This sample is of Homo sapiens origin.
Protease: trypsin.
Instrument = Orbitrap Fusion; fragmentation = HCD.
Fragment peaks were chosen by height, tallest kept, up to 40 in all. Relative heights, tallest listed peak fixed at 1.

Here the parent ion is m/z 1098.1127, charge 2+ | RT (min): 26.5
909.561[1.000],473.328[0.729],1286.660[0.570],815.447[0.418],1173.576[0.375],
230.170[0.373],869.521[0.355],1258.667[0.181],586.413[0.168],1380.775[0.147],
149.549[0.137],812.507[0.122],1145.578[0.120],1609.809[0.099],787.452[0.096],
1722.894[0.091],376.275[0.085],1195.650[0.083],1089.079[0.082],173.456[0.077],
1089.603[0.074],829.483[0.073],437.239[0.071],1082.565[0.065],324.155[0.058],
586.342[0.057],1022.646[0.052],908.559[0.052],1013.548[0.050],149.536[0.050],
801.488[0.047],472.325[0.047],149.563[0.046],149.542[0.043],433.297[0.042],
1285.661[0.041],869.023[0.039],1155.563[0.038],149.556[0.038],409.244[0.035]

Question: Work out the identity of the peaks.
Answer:
376.28,y1 +K[TMT6plex]
473.33,y2 +P
586.41,y3 +L
812.51,y5 +PE
909.56,y6 +P
1022.65,y7 +I
1380.78,y10 +PTC[Carbamidomethyl]
869.52,y11(2+) +K[TMT6plex]
815.45,b5
1013.55,b7 +PT
1173.58,b8 +C[Carbamidomethyl]
1286.66,b9 +I
1609.81,b12 +PPE
1722.89,b13 +L
1155.56,b8-18
787.45,a5
1145.58,a8
1258.67,a9
1089.60,prec-17(2+)
324.16,internal-PPE
437.24,internal-IPPE
230.17,tag ion

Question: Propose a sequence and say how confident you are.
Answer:
1. [Acetyl]-AQTDK[TMT6plex]PTC[Carbamidomethyl]IPPELPK[TMT6plex]	99%